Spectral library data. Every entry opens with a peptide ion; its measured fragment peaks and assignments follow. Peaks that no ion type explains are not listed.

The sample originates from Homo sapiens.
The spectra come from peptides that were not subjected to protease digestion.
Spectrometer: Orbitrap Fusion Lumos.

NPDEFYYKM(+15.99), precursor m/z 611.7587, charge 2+
(120.08, 6.1%) "F immonium"
(136.08, 7.8%) "Y immonium"
(166.05, 25.0%) "y1"
(184.11, 6.7%) "a2"
(185.09, 7.0%) "int PD-CO"
(195.08, 7.7%) "b2-NH3"
(212.10, 10.4%) "b2"
(213.09, 8.1%) "int PD"
(230.15, 4.6%) "y2-CH4SO"
(292.17, 15.1%) "int YK"
(294.15, 36.7%) "y2"
(310.10, 7.7%) "b3-NH3"
(342.13, 5.3%) "int PDE"
(439.15, 9.3%) "b4-NH3"
(455.23, 4.7%) "int YYK"
(456.17, 7.0%) "b4"
(457.21, 35.1%) "y3"
(545.73, 6.5%) "y8-H2O²⁺"
(586.21, 6.2%) "b5-NH3"
(603.24, 14.1%) "b5"
(620.27, 43.9%) "y4"
(767.34, 30.0%) "y5"
(896.38, 16.8%) "y6"
(929.37, 9.8%) "b7"
(1011.41, 40.4%) "y7"
(1108.46, 100.0%) "y8"
Conf.: high, 99%

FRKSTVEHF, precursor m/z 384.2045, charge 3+
(102.05, 5.0%) "E immonium"
(110.07, 55.8%) "H immonium"
(120.08, 100.0%) "F immonium"
(166.09, 25.1%) "y1"
(251.15, 6.1%) "b4-H2O²⁺"
(260.15, 8.9%) "b4²⁺"
(287.15, 16.1%) "b2-NH3"
(303.14, 31.6%) "y2"
(304.18, 9.7%) "b2"
(366.18, 5.9%) "int VEH"
(414.18, 7.1%) "y3-H2O"
(432.19, 14.2%) "y3"
(432.27, 19.5%) "b3"
(531.26, 12.0%) "y4"
(592.36, 4.8%) "a5"
(620.35, 6.4%) "b5"
(632.30, 7.3%) "y5"
(691.42, 31.1%) "a6"
(719.42, 5.9%) "b6"
(820.47, 9.1%) "a7"
(848.46, 23.9%) "b7"
(957.52, 45.3%) "a8"
(985.52, 26.3%) "b8"
(1150.60, 33.7%) "precursor"
Conf.: high, 99%

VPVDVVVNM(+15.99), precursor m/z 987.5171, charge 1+
(169.13, 11.0%) "a2"
(197.13, 19.0%) "b2"
(215.10, 8.5%) "int VD"
(280.10, 25.3%) "y2"
(296.20, 16.3%) "b3"
(312.15, 41.3%) "int PVD"
(411.22, 94.4%) "b4"
(482.30, 45.0%) "a5"
(510.29, 100.0%) "b5"
(581.36, 24.1%) "a6"
(609.36, 59.3%) "b6"
Conf.: high, 99%

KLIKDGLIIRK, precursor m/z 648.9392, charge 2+
(129.10, 4.5%) "y1-H2O"
(242.19, 1.6%) "b2"
(355.27, 2.2%) "b3"
(483.37, 1.1%) "b4"
(598.39, 1.3%) "b5"
(639.93, 1.3%) "precursor-H2O²⁺"
(699.49, 4.4%) "y6"
(814.51, 7.4%) "y7"
(942.61, 10.1%) "y8"
(1055.69, 11.7%) "y9"
(1150.76, 2.4%) "b10"
(1168.78, 16.5%) "y10"
(1296.87, 100.0%) "precursor"
Conf.: high, 99%

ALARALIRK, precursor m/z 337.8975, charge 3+
(112.09, 1.3%) "R-NH3 immonium"
(129.10, 2.5%) "y1-H2O"
(147.11, 1.2%) "y1"
(157.13, 21.7%) "a2"
(185.13, 3.3%) "b2"
(228.14, 1.2%) "int AR"
(286.19, 1.8%) "y2-NH3"
(303.21, 1.2%) "y2"
(384.27, 1.9%) "a4"
(412.27, 4.8%) "b4"
(416.30, 3.8%) "y3"
(529.38, 4.1%) "y4"
(583.39, 2.1%) "y5-NH3"
(600.42, 10.2%) "y5"
(739.49, 8.8%) "y6-NH3"
(756.52, 2.7%) "y6"
(810.53, 26.3%) "y7-NH3"
(827.55, 100.0%) "y7"
(923.61, 13.1%) "y8-NH3"
(940.64, 78.5%) "y8"
Conf.: high, 99%